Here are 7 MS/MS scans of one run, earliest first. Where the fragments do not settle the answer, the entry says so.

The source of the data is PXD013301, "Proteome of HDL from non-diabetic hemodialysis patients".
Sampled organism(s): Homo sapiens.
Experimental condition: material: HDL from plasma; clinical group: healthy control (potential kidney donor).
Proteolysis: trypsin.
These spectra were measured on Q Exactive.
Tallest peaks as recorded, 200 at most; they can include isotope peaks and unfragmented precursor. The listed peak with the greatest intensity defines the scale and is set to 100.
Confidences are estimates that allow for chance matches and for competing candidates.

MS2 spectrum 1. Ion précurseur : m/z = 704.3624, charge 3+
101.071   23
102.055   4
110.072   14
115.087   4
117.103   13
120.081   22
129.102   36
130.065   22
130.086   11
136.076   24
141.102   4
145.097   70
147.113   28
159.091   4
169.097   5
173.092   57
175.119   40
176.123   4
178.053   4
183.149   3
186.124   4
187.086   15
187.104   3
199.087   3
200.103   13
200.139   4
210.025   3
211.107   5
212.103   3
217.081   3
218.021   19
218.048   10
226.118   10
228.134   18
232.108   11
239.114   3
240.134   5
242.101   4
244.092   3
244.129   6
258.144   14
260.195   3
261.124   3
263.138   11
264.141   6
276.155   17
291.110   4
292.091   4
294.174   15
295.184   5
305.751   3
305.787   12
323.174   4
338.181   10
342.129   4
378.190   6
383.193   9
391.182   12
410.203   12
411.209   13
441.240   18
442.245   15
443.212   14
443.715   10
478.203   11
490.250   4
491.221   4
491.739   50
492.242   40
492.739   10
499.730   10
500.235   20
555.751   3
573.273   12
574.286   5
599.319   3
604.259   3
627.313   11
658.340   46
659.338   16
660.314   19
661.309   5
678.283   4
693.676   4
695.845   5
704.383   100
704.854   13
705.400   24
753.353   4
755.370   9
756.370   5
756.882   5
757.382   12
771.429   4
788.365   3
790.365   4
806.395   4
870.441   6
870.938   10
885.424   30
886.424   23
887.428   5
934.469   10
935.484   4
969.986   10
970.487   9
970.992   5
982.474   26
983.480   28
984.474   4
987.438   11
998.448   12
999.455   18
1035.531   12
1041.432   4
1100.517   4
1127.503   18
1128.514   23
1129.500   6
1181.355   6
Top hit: TAAQNLYEK(+57.02)TYLPAVDEK
Posterior probability: 45%
Other possibilities: TAAQNLYE(+57.02)KTYLPAVDEK (25%)
The doubt is over which residue is modified.
Peak labels for the leading candidate:
immonium Q	101.071
immonium E	102.055
y1-H2O	129.102
y1-NH3	130.086
immonium Y	136.076
a2	145.097
y1	147.113
b2	173.092
y3-H2O++	187.086
b3-H2O	226.118
b3	244.129
y2-H2O	258.144
y2	276.155
PAVD internal	383.193
y3	391.182
y4	490.250
b6	599.319
y6	658.340
y6 M+1	659.338
y12++	756.882
y7	771.429
y14++	870.441
y14++ M+1	870.938
y15++	934.469
y16++	969.986
y16++ M+1	970.487
y16++ M+2	970.992
y9	1035.531

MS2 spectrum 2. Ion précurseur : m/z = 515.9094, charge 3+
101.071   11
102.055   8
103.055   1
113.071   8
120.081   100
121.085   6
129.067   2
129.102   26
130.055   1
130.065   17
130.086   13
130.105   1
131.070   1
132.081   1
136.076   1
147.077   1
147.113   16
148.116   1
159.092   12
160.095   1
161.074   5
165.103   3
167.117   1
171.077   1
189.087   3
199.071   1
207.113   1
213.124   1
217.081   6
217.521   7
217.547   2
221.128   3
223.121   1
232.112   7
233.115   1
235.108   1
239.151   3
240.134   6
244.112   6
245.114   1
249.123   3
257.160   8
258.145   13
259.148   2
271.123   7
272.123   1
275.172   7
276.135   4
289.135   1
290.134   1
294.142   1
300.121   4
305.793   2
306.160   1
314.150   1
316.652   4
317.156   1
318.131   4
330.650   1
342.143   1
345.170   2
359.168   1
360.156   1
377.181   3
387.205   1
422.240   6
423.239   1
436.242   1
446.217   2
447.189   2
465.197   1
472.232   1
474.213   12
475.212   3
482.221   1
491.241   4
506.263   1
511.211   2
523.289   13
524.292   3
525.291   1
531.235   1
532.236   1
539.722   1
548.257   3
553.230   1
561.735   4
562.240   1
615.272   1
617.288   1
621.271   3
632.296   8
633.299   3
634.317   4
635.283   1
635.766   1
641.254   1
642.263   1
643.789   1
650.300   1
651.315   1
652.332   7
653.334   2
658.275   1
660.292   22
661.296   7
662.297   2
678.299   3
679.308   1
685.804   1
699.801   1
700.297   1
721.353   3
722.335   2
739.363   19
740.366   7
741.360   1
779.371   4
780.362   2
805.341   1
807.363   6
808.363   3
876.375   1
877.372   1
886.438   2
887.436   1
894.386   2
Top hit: (+57.02)-MREWFSETFQK
Posterior probability: 65%
Other possibilities: MRE(+57.02)WFSETFQK (5%)
The doubt is over which residue is modified.
Peak labels for the leading candidate:
immonium Q	101.071
immonium E	102.055
immonium F	120.081
immonium F M+1	121.085
y1-H2O	129.102
y1-NH3	130.086
y1	147.113
y1 M+1	148.116
immonium W	159.092
immonium W M+1	160.095
a1	161.074
SE-CO internal	189.087
SE-H2O internal	199.071
FS-CO internal	207.113
SE internal	217.081
TF-CO internal	221.128
FS internal	235.108
TF internal	249.123
y2-H2O	257.160
y2-NH3	258.145
y2-NH3 M+1	259.148
y2	275.172
FQ internal	276.135
SET-H2O internal	300.121
SET internal	318.131
b4++	330.650
b2	345.170
TFQ internal	377.181
y3	422.240
y3 M+1	423.239
a3	446.217
FSET internal	465.197
REW internal	472.232
b3	474.213
b3 M+1	475.212
y4-NH3	506.263
y4	523.289
y4 M+1	524.292
y4 M+2	525.291
a4	632.296
a4 M+1	633.299
y5-H2O	634.317
y5	652.332
y5 M+1	653.334
b4	660.292
b4 M+1	661.296
b4 M+2	662.297
y6-H2O	721.353
y6-NH3	722.335
y6	739.363
y6 M+1	740.366
a5	779.371
b5	807.363
b5 M+1	808.363
b6-H2O	876.375
b6-H2O M+1	877.372
y7	886.438
y7 M+1	887.436
b6	894.386

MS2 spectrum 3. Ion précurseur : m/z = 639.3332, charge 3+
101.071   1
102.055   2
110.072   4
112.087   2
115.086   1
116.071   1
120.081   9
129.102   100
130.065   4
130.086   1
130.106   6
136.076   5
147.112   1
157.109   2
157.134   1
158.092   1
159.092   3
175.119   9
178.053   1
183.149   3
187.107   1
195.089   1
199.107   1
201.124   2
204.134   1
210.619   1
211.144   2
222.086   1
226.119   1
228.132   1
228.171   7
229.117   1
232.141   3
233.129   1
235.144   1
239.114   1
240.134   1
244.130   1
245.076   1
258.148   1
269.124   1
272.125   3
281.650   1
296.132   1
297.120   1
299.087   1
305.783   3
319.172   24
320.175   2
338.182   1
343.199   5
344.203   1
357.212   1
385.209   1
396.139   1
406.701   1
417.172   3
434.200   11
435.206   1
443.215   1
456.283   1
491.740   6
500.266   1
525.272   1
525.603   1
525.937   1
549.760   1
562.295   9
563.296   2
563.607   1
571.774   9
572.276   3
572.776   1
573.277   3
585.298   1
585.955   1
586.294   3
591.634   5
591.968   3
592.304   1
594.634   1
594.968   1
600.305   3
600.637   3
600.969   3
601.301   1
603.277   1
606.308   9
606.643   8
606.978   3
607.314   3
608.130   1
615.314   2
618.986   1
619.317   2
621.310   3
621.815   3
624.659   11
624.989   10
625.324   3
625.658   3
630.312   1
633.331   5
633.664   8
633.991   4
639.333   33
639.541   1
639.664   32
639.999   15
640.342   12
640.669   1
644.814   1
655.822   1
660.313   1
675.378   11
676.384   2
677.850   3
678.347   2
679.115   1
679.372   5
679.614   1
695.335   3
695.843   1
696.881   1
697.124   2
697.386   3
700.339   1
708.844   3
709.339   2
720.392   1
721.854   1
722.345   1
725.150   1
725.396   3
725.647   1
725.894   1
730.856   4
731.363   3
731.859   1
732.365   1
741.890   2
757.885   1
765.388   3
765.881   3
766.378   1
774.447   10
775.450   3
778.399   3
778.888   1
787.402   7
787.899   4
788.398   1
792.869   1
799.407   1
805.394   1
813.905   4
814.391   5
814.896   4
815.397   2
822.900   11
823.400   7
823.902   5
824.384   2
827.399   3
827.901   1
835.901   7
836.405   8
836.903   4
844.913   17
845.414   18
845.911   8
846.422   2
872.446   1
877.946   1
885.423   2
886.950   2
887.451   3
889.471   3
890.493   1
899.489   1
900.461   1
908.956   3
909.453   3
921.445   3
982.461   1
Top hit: no confident match

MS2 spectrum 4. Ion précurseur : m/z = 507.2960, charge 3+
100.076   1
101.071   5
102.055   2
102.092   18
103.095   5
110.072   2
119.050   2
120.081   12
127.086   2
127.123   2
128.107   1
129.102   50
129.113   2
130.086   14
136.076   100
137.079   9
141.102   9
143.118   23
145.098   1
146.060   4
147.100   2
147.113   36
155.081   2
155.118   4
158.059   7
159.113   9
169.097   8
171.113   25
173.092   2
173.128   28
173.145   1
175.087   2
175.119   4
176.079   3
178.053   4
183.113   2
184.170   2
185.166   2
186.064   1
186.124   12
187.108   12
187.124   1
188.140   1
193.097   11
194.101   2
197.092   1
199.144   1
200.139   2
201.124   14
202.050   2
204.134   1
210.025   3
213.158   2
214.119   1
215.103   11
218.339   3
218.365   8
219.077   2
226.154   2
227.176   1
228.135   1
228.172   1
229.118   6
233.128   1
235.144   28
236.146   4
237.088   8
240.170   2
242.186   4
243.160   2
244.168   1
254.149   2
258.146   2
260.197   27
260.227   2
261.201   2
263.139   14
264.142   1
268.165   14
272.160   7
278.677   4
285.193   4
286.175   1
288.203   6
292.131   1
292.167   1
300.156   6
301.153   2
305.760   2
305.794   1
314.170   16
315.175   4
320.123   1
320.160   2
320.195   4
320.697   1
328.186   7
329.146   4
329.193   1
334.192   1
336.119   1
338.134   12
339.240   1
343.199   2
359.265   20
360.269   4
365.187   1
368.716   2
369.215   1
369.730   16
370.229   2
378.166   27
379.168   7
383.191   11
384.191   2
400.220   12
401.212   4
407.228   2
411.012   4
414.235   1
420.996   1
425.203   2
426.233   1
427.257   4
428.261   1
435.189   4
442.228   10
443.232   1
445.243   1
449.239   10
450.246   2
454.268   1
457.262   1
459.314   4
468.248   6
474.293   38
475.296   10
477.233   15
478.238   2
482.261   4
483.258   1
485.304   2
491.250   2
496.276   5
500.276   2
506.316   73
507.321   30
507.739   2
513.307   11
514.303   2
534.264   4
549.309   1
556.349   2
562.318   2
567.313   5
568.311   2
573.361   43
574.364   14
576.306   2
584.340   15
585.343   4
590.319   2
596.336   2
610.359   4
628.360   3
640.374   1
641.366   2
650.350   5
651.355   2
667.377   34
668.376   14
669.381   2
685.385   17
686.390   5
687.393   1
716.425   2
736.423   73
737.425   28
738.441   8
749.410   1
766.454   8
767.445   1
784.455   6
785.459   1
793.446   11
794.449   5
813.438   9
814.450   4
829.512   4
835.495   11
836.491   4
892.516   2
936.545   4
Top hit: (+57.02)-VKDLATVYVDVLK
Posterior probability: 40%
Other possibilities: VK(+57.02)DLATVYVDVLK (35%)
The doubt is over which residue is modified.
Peak labels for the leading candidate:
a1	129.102
y1-NH3	130.086
immonium Y	136.076
immonium Y M+1	137.079
AT-CO internal	145.098
y1	147.113
AT-H2O internal	155.081
AT internal	173.092
TV-CO internal	173.128
TV-H2O internal	183.113
VL-CO internal	185.166
VD-CO internal	187.108
TV internal	201.124
VL internal	213.158
VD internal	215.103
DL internal	229.118
VY-CO internal	235.144
VY-CO internal M+1	236.146
y2-H2O	242.186
ATV-H2O internal	254.149
y2	260.197
y2 M+1	261.201
VY internal	263.139
VY internal M+1	264.142
b2-NH3	268.165
ATV internal	272.160
b2	285.193
LAT internal	286.175
DLA internal	300.156
VDV internal	314.170
VDV internal M+1	315.175
DVL internal	328.186
b6-H2O++	334.192
b6++	343.199
y3	359.265
y3 M+1	360.269
y6++	368.716
y6++ M+1	369.215
YVD internal	378.166
YVD internal M+1	379.168
b3-NH3	383.191
b3-NH3 M+1	384.191
b3	400.220
VDVL internal	427.257
VDVL internal M+1	428.261
y4-NH3	457.262
y4	474.293
y4 M+1	475.296
VYVD internal	477.233
VYVD internal M+1	478.238
b4-NH3	496.276
b4	513.307
a5	556.349
b5-NH3	567.313
b5-NH3 M+1	568.311
y5	573.361
y5 M+1	574.364
b5	584.340
b5 M+1	585.343
b6-H2O	667.377
b6-H2O M+1	668.376
b6-H2O M+2	669.381
b6	685.385
b6 M+1	686.390
b6 M+2	687.393
y6	736.423
y6 M+1	737.425
b7-H2O	766.454
b7	784.455
b7 M+1	785.459
y7	835.495
y7 M+1	836.491
y8	936.545

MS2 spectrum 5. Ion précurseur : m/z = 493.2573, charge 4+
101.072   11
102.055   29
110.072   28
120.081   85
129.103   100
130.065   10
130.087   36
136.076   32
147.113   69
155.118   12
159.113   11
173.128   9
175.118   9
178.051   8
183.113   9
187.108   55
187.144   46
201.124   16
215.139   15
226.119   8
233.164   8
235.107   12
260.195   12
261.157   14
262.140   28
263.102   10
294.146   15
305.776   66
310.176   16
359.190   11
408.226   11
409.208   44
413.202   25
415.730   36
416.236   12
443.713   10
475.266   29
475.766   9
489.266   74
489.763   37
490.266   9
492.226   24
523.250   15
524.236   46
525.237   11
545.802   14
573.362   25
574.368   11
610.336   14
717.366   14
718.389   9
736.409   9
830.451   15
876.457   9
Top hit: TIHDLHLFIENIDFN(+0.98)K
Posterior probability: 95%
Calculated mass: 1968.9945 Da
Peak labels:
immonium E	102.055
immonium H	110.072
immonium F	120.081
y1-H2O	129.103
y1-NH3	130.087
y1	147.113
a2	187.144
b2	215.139
DF-CO internal	235.107
y2	262.140
DF internal	263.102
b6++	359.190
y3	409.208
b7++	415.730
b7++ M+1	416.236
b8++	489.266
b8++ M+1	489.763
b8++ M+2	490.266
y4	524.236
y4 M+1	525.237
b9++	545.802
b10++	610.336
b6	717.366
b7	830.451

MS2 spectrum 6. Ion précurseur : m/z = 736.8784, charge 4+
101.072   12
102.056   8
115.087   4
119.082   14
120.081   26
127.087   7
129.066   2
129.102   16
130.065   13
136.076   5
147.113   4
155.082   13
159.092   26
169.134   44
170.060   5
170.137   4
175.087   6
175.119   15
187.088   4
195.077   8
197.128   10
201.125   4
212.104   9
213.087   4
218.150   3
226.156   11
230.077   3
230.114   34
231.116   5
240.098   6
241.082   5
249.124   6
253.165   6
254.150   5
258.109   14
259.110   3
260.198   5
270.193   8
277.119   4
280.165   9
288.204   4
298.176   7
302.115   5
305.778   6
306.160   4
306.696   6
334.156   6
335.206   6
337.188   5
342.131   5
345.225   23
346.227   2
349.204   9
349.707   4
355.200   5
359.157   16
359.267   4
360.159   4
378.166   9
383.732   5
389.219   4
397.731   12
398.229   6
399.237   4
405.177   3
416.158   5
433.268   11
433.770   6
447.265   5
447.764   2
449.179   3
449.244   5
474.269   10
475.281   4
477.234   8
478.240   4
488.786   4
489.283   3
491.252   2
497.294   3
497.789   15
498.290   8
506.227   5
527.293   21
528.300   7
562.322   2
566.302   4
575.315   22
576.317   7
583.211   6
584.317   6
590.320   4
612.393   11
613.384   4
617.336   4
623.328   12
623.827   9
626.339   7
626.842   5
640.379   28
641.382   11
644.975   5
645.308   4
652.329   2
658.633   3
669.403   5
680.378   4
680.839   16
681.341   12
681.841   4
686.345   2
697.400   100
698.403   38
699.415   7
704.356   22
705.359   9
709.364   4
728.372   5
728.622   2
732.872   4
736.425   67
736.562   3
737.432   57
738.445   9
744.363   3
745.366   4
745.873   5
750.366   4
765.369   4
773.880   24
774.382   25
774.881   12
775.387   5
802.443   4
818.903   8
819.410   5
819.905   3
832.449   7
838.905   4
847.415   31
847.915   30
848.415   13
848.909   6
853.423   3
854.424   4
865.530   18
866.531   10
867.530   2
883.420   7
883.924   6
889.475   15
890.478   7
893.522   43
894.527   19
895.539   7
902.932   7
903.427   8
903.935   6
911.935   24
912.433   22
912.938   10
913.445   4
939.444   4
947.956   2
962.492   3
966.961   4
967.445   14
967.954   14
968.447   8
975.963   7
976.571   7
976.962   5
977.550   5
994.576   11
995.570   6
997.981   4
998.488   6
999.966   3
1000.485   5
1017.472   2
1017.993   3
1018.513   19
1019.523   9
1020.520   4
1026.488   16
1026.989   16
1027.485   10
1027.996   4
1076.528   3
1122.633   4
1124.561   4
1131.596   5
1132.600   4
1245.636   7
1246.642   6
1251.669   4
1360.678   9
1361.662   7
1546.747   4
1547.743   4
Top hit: LREQLGPVTQEFWDNLEK(+57.02)ETEGLR
Posterior probability: 65%
Other possibilities: LREQLGPVTQEFWDNLE(+57.02)KETEGLR (10%)
The doubt is over which residue is modified.
Peak labels for the leading candidate:
immonium Q	101.072
immonium E	102.056
immonium F	120.081
b2-NH3++	127.087
GP internal	155.082
immonium W	159.092
PV-CO internal	169.134
PV-CO internal M+1	170.137
y1	175.119
PV internal	197.128
VT internal	201.125
TQ-H2O internal	212.104
DN internal	230.077
TQ internal	230.114
TQ internal M+1	231.116
EQ-H2O internal	240.098
EF-CO internal	249.124
b2-NH3	253.165
GPV internal	254.150
EQ internal	258.109
EF-H2O internal	259.110
b2	270.193
EF internal	277.119
PVT-H2O internal	280.165
y2	288.204
PVT internal	298.176
WD internal	302.115
FW-CO internal	306.160
FW internal	334.156
y3	345.225
y3 M+1	346.227
b6++	349.204
b6++ M+1	349.707
GPVT internal	355.200
TQE internal	359.157
TQE internal M+1	360.159
b7-NH3++	389.219
b7++	397.731
b7++ M+1	398.229
QEF internal	405.177
WDN internal	416.158
b8++	447.265
b8++ M+1	447.764
FWD internal	449.179
y4	474.269
b9-H2O++	488.786
b9-H2O++ M+1	489.283
b9++	497.789
b9++ M+1	498.290
TQEF internal	506.227
b4	527.293
b4 M+1	528.300
y9++	566.302
y5	575.315
y5 M+1	576.317
b11-H2O++	617.336
y10++	623.328
y10++ M+1	623.827
b11++	626.339
b11++ M+1	626.842
b5	640.379
b5 M+1	641.382
a6	669.403
b6-NH3	680.378
y11++	680.839
y11++ M+1	681.341
y11++ M+2	681.841
y6-H2O	686.345
b6	697.400
b6 M+1	698.403
y6	704.356
y6 M+1	705.359
y12-NH3++	765.369
y12++	773.880
y12++ M+1	774.382
y12++ M+2	774.881
y12++ M+3	775.387
y13-NH3++	838.905
y13++	847.415
y13++ M+1	847.915
y13++ M+2	848.415
y13++ M+3	848.909
a8	865.530
a8 M+1	866.531
a8 M+2	867.530
y7	889.475
y7 M+1	890.478
b8	893.522
b8 M+1	894.527
y14-H2O++	902.932
y14-H2O++ M+1	903.427
y14-H2O++ M+2	903.935
y14++	911.935
y14++ M+1	912.433
y14++ M+2	912.938
y14++ M+3	913.445
y15-H2O++	966.961
y15-NH3++	967.445
y15-NH3++ M+1	967.954
y15-NH3++ M+2	968.447
y15++	975.963
b9-NH3	977.550
b9	994.576
y8	1018.513
y8 M+1	1019.523
y8 M+2	1020.520
y16++	1026.488
y16++ M+1	1026.989
y16++ M+2	1027.485
y16++ M+3	1027.996
b10	1122.633
y9	1131.596
y9 M+1	1132.600
y10	1245.636
y10 M+1	1246.642
b11	1251.669
y11	1360.678
y12	1546.747
y12 M+1	1547.743

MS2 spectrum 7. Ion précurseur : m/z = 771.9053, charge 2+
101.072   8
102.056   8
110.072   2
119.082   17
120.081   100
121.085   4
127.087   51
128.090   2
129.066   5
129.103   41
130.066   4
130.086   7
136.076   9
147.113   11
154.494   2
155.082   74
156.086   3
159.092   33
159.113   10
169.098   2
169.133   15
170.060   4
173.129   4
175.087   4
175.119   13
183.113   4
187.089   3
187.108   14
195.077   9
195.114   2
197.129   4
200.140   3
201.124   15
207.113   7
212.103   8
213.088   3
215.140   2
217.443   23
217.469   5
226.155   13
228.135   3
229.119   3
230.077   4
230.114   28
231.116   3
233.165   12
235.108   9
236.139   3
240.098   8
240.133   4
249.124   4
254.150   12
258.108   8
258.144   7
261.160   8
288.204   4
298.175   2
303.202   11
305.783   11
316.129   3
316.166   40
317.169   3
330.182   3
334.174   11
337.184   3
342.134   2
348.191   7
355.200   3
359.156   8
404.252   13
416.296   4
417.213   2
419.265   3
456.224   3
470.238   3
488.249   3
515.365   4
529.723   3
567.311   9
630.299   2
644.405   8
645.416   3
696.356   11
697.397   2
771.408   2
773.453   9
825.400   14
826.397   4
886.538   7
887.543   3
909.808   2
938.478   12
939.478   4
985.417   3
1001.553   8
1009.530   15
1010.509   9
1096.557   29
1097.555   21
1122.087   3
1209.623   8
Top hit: VSFLSALEEYTK(+27.99)K
Posterior probability: 90%
Calculated mass: 1541.7977 Da
Peak labels:
immonium E	102.056
immonium F	120.081
immonium F M+1	121.085
y1-H2O	129.103
y1-NH3	130.086
immonium Y	136.076
y1	147.113
a2	159.113
b2-H2O	169.098
b2	187.108
y2	303.202
b3-H2O	316.166
b3-H2O M+1	317.169
SFL-H2O internal	330.182
b3	334.174
SFL internal	348.191
y3	404.252
y4	567.311
y5	696.356
y6	825.400
y6 M+1	826.397
y7	938.478
y7 M+1	939.478
y8	1009.530
y9	1096.557
y9 M+1	1097.555
y10	1209.623